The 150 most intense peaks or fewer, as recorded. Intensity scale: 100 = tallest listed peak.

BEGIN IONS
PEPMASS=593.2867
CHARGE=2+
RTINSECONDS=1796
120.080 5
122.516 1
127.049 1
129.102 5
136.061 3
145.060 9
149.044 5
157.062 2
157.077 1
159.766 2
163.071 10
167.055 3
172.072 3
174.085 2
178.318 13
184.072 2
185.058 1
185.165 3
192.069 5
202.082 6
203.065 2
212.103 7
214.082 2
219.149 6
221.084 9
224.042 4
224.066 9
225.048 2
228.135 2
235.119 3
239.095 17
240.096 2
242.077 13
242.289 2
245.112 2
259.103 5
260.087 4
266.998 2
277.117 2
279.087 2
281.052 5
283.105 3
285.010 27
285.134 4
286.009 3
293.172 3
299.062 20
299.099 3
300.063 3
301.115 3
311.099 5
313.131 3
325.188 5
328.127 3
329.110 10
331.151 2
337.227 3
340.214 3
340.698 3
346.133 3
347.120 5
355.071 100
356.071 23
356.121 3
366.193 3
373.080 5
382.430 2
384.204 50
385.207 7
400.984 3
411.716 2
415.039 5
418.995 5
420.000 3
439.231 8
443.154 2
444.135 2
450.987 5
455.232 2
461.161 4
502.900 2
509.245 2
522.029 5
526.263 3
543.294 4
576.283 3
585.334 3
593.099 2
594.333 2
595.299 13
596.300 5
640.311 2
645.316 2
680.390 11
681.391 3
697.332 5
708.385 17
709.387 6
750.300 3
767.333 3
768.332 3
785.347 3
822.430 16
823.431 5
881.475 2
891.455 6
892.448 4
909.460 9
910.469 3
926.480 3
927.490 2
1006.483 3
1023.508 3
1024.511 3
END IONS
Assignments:
y2: 163.071
y3: 277.117
b3: 384.204
b5: 595.299
b6: 708.385
b7: 822.430
b7++: 411.716
b8: 909.460
b8++: 455.232
b9: 1023.508
y2-H2O: 145.060
y3-H2O: 259.103
y3-NH3: 260.087
y4-H2O: 346.133
y4-NH3: 347.120
y5-NH3: 461.161
y8-NH3: 785.347
b3-H2O: 366.193
b8-H2O: 891.455
b9-NH3: 1006.483
a2: 219.149
a6: 680.390
PNI internal: 325.188
PNIN internal: 439.231
PNINS internal: 526.263
PNINSN internal: 640.311
immonium F: 120.080
b3 iso1: 385.207
b5 iso1: 596.300
a6 iso1: 681.391
b6 iso1: 709.387
b7 iso1: 823.431
b8 iso1: 910.469
b9 iso1: 1024.511
Leading candidate: VFHPNINSNGS
P(correct): 99%
Alternative assignments: nothing close
Modified residues: none
Calculated monoisotopic mass: 1184.5574 Da
Precursor error: +1.2 ppm
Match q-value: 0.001
Observed mass: 1184.559 Da
Specificity: one end was not made by the enzyme

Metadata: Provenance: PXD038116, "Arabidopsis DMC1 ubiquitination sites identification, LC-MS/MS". In vitro ubiquitinated recombinant DMC1 reduced with DTT, alkylated with acrylamide, FASP trypsin digestion; nanoLC (EASY-nLC 1200, C18) on Orbitrap Fusion Lumos, data-dependent HCD MS/MS. Conditions of this sample: organism: Arabidopsis thaliana; material: recombinant DMC1 protein purified from Escherichia coli; treatment: in vitro ubiquitination assay. Proteins were subjected to digestion with trypsin. The data come from Orbitrap Fusion Lumos.